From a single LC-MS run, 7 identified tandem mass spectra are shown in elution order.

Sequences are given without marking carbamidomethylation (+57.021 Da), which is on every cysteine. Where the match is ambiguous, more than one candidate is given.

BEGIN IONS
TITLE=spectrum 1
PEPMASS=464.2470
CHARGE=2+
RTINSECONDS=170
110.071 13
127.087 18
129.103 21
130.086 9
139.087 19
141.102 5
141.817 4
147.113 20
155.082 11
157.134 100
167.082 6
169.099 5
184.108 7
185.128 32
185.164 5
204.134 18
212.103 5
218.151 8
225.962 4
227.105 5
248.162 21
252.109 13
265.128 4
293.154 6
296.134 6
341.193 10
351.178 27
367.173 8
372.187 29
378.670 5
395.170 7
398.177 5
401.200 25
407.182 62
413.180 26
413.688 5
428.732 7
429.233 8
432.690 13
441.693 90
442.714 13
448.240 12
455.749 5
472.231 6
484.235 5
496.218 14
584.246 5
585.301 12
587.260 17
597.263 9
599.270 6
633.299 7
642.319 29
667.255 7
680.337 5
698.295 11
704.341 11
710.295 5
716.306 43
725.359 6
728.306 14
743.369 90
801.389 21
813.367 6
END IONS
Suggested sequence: AITGHAETK (99%)
Calculated monoisotopic mass: 926.4821 Da
Error: -2.9 ppm
Order not shown by the fragments: A6-E7
Peak identities: [(110.071, "H immonium"), (129.103, "y_1-H2O"), (130.086, "y_1-NH3"), (147.113, "y_1"), (157.134, "a_2"), (185.128, "b_2"), (248.162, "y_2"), (293.154, "y_5^2+"), (296.134, "int. TGH"), (367.173, "int. TGHA"), (372.187, "y_7^2+"), (395.170, "int. GHAE"), (428.732, "y_8^2+"), (448.240, "y_4"), (585.301, "y_5"), (642.319, "y_6"), (680.337, "b_7"), (725.359, "y_7-H2O"), (743.369, "y_7")]

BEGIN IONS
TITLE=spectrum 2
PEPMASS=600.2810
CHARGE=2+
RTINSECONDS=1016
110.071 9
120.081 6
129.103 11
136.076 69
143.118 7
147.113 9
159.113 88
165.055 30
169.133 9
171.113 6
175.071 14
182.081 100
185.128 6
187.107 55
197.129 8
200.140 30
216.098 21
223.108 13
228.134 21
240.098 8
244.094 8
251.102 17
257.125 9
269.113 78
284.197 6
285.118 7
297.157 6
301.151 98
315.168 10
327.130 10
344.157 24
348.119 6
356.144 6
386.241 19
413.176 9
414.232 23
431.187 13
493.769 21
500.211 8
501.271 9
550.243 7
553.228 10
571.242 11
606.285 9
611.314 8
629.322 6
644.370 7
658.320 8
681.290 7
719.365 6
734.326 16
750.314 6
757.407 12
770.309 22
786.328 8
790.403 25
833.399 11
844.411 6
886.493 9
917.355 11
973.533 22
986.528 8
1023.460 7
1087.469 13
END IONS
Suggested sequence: SVNISQQSSSY (99%)
Calculated monoisotopic mass: 1198.5466 Da
Error: +0.7 ppm
Order not shown by the fragments: S1-V2, Q7-S8
Peak identities: [(136.076, "Y immonium"), (159.113, "a_2"), (175.071, "int. SS"), (182.081, "y_1"), (187.107, "b_2"), (200.140, "int. NI-CO"), (216.098, "int. SQ"), (228.134, "int. NI"), (251.102, "y_2-H2O"), (257.125, "int. QQ"), (269.113, "y_2"), (297.157, "int. NIS-H2O"), (301.151, "b_3"), (315.168, "int. NIS"), (344.157, "int. SQQ"), (356.144, "y_3"), (386.241, "a_4"), (414.232, "b_4"), (431.187, "int. SQQS"), (501.271, "b_5"), (553.228, "y_5-H2O"), (571.242, "y_5"), (611.314, "b_6-H2O"), (629.322, "b_6"), (681.290, "y_6-H2O"), (786.328, "y_7"), (844.411, "b_8")]

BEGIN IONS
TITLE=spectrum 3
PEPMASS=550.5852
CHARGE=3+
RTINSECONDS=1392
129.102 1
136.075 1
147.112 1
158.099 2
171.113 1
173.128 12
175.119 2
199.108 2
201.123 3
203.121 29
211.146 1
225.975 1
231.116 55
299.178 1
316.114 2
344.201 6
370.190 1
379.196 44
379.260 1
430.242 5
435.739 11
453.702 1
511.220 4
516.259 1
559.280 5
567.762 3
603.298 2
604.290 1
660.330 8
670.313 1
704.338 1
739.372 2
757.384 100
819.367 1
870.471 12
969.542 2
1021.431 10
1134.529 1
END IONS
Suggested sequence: SLEDAIN[+0.9840]SDTSGHFR (90%)
Calculated monoisotopic mass: 1648.7329 Da
Error: +0.5 ppm
Order not shown by the fragments: S1-L2, E3-A5, G12-F14
Peak identities: [(173.128, "a_2"), (175.119, "y_1"), (201.123, "b_2"), (453.702, "y_8^2+"), (511.220, "y_9^2+"), (516.259, "y_4"), (567.762, "y_10^2+"), (603.298, "y_5"), (704.338, "y_6"), (819.367, "y_7"), (1021.431, "y_9"), (1134.529, "y_10")]

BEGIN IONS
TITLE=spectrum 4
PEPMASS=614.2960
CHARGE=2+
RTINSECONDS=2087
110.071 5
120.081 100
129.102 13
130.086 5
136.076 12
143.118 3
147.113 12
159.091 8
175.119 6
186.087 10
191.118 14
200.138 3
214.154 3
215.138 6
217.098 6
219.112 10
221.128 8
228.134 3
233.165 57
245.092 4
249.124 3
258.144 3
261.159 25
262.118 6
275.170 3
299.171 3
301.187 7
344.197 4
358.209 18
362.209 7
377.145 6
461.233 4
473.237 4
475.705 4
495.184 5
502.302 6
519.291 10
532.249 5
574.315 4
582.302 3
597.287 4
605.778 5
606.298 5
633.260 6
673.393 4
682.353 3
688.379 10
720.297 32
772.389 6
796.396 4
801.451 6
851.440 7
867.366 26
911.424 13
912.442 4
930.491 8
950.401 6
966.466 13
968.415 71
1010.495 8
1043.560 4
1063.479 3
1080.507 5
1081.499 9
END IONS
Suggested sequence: FNDYWNLQK (99%)
Calculated monoisotopic mass: 1226.5720 Da
Error: +4.4 ppm
Order not shown by the fragments: N6-L7
Peak identities: [(120.081, "F immonium"), (129.102, "y_1-H2O"), (130.086, "y_1-NH3"), (136.076, "Y immonium"), (147.113, "y_1"), (159.091, "W immonium"), (245.092, "b_2-NH3"), (258.144, "y_2-NH3"), (262.118, "b_2"), (275.170, "y_2"), (377.145, "b_3"), (502.302, "y_4"), (532.249, "y_8-NH3^2+"), (605.778, "prec-NH3^2+"), (688.379, "y_5"), (851.440, "y_6"), (966.466, "y_7"), (1080.507, "y_8")]

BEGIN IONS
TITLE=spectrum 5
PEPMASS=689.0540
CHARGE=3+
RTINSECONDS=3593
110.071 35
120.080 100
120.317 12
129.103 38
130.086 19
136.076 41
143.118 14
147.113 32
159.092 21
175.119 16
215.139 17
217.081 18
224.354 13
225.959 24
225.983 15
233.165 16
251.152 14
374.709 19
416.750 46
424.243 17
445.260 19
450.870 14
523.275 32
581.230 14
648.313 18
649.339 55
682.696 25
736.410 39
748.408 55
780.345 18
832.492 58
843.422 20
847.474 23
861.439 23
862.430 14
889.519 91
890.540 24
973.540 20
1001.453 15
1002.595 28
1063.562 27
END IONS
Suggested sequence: IHVGNQVVSELGPIVQFTK (90%)
Calculated monoisotopic mass: 2064.1368 Da
Error: +1.6 ppm
Order not shown by the fragments: I1-H2, V3-Q6, S9-E10, P13-T18
Peak identities: [(110.071, "H immonium"), (120.080, "F immonium"), (129.103, "y_1-H2O"), (130.086, "y_1-NH3"), (147.113, "y_1"), (217.081, "int. SE"), (251.152, "b_2"), (374.709, "b_7^2+"), (416.750, "y_7^2+"), (424.243, "b_8^2+"), (445.260, "y_8^2+"), (523.275, "b_10-H2O^2+"), (649.339, "b_6"), (748.408, "b_7"), (832.492, "y_7"), (847.474, "b_8"), (889.519, "y_8"), (1002.595, "y_9"), (1063.562, "b_10")]

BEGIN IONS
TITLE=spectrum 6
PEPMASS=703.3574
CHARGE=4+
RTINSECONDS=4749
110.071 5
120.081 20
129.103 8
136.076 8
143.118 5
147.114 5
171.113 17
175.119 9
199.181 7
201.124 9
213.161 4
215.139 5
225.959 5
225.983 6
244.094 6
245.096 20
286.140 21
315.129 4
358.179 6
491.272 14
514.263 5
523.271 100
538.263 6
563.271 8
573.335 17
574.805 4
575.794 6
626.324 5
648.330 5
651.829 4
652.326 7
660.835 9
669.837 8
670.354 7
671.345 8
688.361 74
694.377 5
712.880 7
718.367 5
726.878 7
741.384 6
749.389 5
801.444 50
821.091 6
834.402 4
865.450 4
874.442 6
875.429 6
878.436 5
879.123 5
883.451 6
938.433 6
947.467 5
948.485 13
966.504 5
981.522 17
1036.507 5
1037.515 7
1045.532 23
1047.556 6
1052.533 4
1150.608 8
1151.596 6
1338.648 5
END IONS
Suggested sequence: LGDPAEFAHLVTSLAENPM[+15.9949]IN[+0.9840]GEVIR (90%)
Calculated monoisotopic mass: 2809.3956 Da
Error: +1.7 ppm
Order not shown by the fragments: L1-G2, P4-H9, L10-V11, L14-N17, G22-I25
Peak identities: [(110.071, "H immonium"), (120.081, "F immonium"), (143.118, "a_2"), (171.113, "b_2"), (175.119, "y_1"), (201.124, "int. VT"), (213.161, "int. LV"), (244.094, "int. EN"), (245.096, "int. PM[+15.9949]"), (286.140, "b_3"), (315.129, "int. AEN"), (358.179, "int. PM[+15.9949]I"), (491.272, "y_9-CH4SO^2+"), (514.263, "y_9-H2O^2+"), (523.271, "y_9^2+"), (573.335, "y_5"), (575.794, "b_11^2+"), (626.324, "b_12^2+"), (660.835, "b_13-H2O^2+"), (669.837, "b_13^2+"), (670.354, "y_6-H2O"), (671.345, "y_6-NH3"), (688.361, "y_6"), (801.444, "y_7"), (874.442, "b_17-H2O^2+"), (883.451, "b_17^2+"), (938.433, "b_9"), (948.485, "y_8"), (1045.532, "y_9"), (1150.608, "b_11"), (1338.648, "b_13")]

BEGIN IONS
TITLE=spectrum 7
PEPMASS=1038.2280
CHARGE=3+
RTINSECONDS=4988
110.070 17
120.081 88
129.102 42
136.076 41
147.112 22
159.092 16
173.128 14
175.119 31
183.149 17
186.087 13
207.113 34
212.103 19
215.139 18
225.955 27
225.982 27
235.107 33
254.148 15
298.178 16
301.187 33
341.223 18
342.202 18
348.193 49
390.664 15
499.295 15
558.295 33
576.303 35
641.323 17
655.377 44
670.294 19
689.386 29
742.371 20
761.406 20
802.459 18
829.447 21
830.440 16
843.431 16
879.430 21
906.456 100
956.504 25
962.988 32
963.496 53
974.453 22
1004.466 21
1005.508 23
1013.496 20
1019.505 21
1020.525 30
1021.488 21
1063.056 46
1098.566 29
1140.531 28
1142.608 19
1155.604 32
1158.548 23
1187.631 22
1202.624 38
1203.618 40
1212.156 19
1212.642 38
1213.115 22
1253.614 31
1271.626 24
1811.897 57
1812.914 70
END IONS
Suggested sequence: SFLLDLLNATVIPSEVQESVTEAPEKPGK selected as M+1 (98%)
Calculated monoisotopic mass: 3110.6387 Da
Protein's organism: Scophthalmus maximus
Order not shown by the fragments: S1-F2, L4-D5, T10-V11, P13-E18, S19-V20, T21-A23, P24-K26, P27-G28
Peak identities: [(120.081, "F immonium"), (129.102, "y_1-H2O"), (147.112, "y_1"), (186.087, "int. NA"), (207.113, "a_2"), (235.107, "b_2"), (298.178, "int. IPS"), (301.187, "y_3"), (342.202, "int. LLD"), (348.193, "b_3"), (558.295, "b_5-H2O"), (576.303, "b_5"), (655.377, "y_6"), (689.386, "b_6"), (802.459, "b_7"), (906.456, "y_17^2+"), (956.504, "y_9"), (962.988, "y_18^2+"), (963.496, "y_18^2+ isotope"), (1063.056, "y_20^2+"), (1098.566, "y_21^2+"), (1142.608, "y_11"), (1155.604, "y_22^2+"), (1203.618, "y_23-NH3^2+"), (1811.897, "y_17"), (1812.914, "y_17 isotope")]

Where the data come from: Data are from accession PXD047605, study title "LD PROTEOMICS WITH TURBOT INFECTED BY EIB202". Sample species: Scophthalmus maximus. The sample was digested using trypsin. Instrument: Q Exactive HF; fragmentation: HCD.